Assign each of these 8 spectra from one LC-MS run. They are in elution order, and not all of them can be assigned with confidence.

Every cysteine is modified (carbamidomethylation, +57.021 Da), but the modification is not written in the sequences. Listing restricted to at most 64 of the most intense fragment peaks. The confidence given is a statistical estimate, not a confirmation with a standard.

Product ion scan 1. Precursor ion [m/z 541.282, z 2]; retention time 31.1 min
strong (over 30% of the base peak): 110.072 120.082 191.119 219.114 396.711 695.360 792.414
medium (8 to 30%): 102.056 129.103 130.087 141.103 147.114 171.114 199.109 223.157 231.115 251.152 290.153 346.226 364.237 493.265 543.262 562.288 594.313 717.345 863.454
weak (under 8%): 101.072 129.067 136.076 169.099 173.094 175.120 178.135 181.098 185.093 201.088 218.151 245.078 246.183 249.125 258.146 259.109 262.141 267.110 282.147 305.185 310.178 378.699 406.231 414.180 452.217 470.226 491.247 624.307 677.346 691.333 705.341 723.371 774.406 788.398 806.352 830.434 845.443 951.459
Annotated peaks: 191.119 = a2 | 120.082 = Imm-F | 219.114 = b2 | 792.414 = y8 | 396.711 = y8(2+) | 695.360 = y7 | 129.103 = y1-H2O | 863.454 = y9 | 594.313 = y6 | 147.114 = y1 | 130.087 = y1-NH3 | 493.265 = y5 | 171.114 = internal-PT-CO | 199.109 = internal-PT | 141.103 = internal-AP-CO | 290.153 = b3 | 305.185 = y3 | 169.099 = internal-AP | 406.231 = y4 | 774.406 = y8-H2O | 218.151 = y2 | 677.346 = y7-H2O | 181.098 = internal-PT-H2O | 845.443 = y9-H2O
Ranking:
  AFAPTTSTSAK | 99%
Calculated mass: 1080.5451 Da | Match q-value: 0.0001 | Organism: Candida albicans

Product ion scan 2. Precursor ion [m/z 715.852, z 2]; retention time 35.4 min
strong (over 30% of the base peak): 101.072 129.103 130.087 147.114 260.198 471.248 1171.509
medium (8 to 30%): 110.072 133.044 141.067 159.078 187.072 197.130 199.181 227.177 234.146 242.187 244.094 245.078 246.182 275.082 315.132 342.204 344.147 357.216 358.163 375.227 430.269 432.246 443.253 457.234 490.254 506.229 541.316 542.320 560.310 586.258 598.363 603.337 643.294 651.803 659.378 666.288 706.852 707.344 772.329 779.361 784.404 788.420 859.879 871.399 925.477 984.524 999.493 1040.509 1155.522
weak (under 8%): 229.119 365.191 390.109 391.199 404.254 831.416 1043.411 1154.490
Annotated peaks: 129.103 = y1-H2O | 147.114 = y1 | 260.198 = y2 | 101.072 = Imm-Q | 130.087 = y1-NH3 | 1171.509 = b10 | 110.072 = Imm-H | 586.258 = b10(2+) | 925.477 = y8 | 1155.522 = y10 | 772.329 = b6 | 432.246 = y4 | 375.227 = y3 | 506.229 = b4 | 659.378 = y6 | 643.294 = b5 | 357.216 = y3-H2O | 871.399 = b7 | 560.310 = y5 | 788.420 = y7 | 707.344 = precursor-NH3(2+) | 242.187 = y2-H2O | 706.852 = precursor-H2O(2+) | 651.803 = y11(2+) | 1040.509 = y9 | 1154.490 = b10-NH3 | 391.199 = b3 | 229.119 = internal-EV
Ranking:
  KFDDHEVQGDIK | 99%
Calculated mass: 1429.6838 Da | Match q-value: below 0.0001 | Organism: Candida albicans
Another precursor seems to contribute: ADQLCNDTENSLNEHKEK [z=3] - 187.072 = b2 | 315.132 = b3 | 404.254 = y3 | 541.316 = y4 | 784.404 = y6

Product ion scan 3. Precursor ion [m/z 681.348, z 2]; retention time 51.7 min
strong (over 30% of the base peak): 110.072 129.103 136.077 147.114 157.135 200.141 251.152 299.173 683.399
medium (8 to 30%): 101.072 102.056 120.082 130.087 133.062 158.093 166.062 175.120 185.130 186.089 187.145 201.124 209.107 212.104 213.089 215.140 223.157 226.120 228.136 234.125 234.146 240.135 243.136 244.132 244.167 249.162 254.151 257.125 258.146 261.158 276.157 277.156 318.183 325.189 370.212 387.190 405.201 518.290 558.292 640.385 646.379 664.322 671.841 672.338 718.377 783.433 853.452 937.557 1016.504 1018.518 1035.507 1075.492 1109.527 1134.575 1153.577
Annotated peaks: 129.103 = y1-H2O | 147.114 = y1 | 200.141 = a2 | 130.087 = y1-NH3 | 228.136 = b2 | 102.056 = Imm-E | 101.072 = Imm-Q | 1134.575 = y10 | 1035.507 = y9 | 718.377 = y6
Ranking:
  NIVTSETQNDLK | 65%

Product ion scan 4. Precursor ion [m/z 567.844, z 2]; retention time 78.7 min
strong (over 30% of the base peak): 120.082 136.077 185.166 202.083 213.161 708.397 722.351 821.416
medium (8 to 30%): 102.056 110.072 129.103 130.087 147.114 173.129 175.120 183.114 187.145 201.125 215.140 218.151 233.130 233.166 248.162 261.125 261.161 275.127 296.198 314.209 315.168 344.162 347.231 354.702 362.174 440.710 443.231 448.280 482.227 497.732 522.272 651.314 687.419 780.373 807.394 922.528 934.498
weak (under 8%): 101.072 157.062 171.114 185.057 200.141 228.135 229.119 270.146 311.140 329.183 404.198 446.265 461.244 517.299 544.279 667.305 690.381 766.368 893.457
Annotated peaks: 185.166 = a2 | 708.397 = y6 | 213.161 = b2 | 136.077 = Imm-Y | 922.528 = y8 | 129.103 = y1-H2O | 296.198 = b3-H2O | 147.114 = y1 | 362.174 = internal-PYT | 344.162 = internal-PYT-H2O | 314.209 = b3 | 130.087 = y1-NH3 | 354.702 = y6(2+) | 448.280 = y4 | 248.162 = y2 | 347.231 = y3 | 461.244 = internal-PYTV | 690.381 = y6-H2O
Ranking:
  LVTLPYTVTK | 99%
Calculated mass: 1133.6696 Da | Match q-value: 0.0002 | Organism: Candida albicans

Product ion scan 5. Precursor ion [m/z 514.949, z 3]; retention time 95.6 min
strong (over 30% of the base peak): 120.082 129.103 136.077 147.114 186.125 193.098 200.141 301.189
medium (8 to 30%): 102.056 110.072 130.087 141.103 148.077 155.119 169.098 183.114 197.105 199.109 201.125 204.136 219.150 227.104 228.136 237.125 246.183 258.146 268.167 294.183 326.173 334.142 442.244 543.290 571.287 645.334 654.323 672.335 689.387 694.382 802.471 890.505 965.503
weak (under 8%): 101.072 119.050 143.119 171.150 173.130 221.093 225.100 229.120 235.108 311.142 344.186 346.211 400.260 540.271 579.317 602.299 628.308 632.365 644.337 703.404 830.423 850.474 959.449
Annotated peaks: 136.077 = Imm-Y | 301.189 = y3 | 129.103 = y1-H2O | 147.114 = y1 | 186.125 = y2-H2O | 130.087 = y1-NH3 | 102.056 = Imm-E | 237.125 = a2 | 204.136 = y2 | 110.072 = Imm-H | 268.167 = internal-AVP | 334.142 = b3-H2O | 959.449 = b8 | 602.299 = b5 | 400.260 = y4
Ranking:
  TYSHLLDELAVPGK | 90%
Calculated mass: 1541.8090 Da | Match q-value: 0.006

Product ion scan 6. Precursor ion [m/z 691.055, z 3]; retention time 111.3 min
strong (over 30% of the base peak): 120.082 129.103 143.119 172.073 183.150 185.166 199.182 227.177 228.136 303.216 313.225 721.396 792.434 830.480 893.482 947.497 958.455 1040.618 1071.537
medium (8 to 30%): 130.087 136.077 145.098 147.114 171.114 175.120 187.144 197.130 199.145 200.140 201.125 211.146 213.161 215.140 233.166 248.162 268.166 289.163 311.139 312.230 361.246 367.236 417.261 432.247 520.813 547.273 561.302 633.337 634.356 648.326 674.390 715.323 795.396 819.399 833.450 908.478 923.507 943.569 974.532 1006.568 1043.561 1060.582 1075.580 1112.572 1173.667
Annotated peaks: 199.182 = a2 | 129.103 = y1-H2O | 227.177 = b2 | 947.497 = y8 | 303.216 = y2 | 1060.582 = y9 | 147.114 = y1 | 1173.667 = y10 | 417.261 = y3 | 633.337 = y5 | 1043.561 = y9-NH3 | 833.450 = y7 | 130.087 = y1-NH3
Ranking:
  IILDNDTLLLNTVTDNRK | 99%
Calculated mass: 2070.1321 Da | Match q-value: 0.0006 | Organism: Candida albicans

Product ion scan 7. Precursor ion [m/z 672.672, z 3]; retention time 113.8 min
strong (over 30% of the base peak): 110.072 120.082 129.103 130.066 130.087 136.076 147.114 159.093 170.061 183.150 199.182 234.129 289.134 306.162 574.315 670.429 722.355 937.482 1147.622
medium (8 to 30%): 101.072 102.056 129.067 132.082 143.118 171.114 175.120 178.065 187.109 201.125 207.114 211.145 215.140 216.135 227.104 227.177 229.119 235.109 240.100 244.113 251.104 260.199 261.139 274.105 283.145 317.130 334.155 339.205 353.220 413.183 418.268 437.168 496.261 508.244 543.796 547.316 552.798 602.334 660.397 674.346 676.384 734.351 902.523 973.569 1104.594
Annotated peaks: 159.093 = Imm-W | 120.082 = Imm-F | 136.076 = Imm-Y | 1147.622 = y9 | 129.103 = y1-H2O | 306.162 = a2 | 147.114 = y1 | 722.355 = y5 | 574.315 = y9(2+) | 937.482 = y7 | 130.087 = y1-NH3 | 102.056 = Imm-E | 274.105 = internal-ASD | 437.168 = internal-YASD | 334.155 = b2 | 413.183 = internal-PEW | 496.261 = y3
Ranking:
  WFYASDVPISKPEWYK | 90%
Calculated mass: 2014.9829 Da | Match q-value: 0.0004 | Organism: Candida albicans

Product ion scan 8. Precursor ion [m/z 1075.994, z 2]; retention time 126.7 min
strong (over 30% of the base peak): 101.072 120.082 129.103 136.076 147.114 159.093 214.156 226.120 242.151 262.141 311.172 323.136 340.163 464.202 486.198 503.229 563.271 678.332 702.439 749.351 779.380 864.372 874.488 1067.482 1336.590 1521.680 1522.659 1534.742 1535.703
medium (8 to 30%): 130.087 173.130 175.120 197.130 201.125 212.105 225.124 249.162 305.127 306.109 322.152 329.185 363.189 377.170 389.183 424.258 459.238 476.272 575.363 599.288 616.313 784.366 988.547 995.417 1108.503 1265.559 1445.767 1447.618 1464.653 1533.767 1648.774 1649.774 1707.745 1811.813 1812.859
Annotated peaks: 340.163 = b3 | 101.072 = Imm-Q | 464.202 = y4 | 323.136 = b3-NH3 | 159.093 = Imm-W | 262.141 = y2 | 136.076 = Imm-Y | 749.351 = y6 | 503.229 = b4 | 226.120 = internal-PQ | 129.103 = y1-H2O | 1336.590 = y11 | 147.114 = y1 | 563.271 = y5 | 864.372 = y7 | 486.198 = b4-NH3 | 1067.482 = precursor-NH3(2+) | 389.183 = internal-PQY | 1649.774 = y14 M+1 | 995.417 = y8 | 599.288 = b5-NH3 | 1648.774 = y14 | 616.313 = b5 | 322.152 = b3-H2O | 1447.618 = y12-NH3 | 1464.653 = y12 | 377.170 = y3 | 1108.503 = y9 | 212.105 = b2 | 130.087 = y1-NH3
Ranking:
  NPQYLAQNNLMDWVSDDK | 90%
Calculated mass: 2149.9739 Da | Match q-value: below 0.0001 | Organism: Candida albicans

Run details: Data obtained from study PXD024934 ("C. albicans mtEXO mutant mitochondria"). Species sampled: Candida albicans. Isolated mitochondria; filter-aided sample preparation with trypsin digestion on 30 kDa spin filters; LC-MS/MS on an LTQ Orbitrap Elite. Recorded for this sample: material: isolated mitochondria; extract: FASP trypsin digest. Cleaved with trypsin. The fragmentation method was HCD, and the measurements were made on LTQ Orbitrap Elite.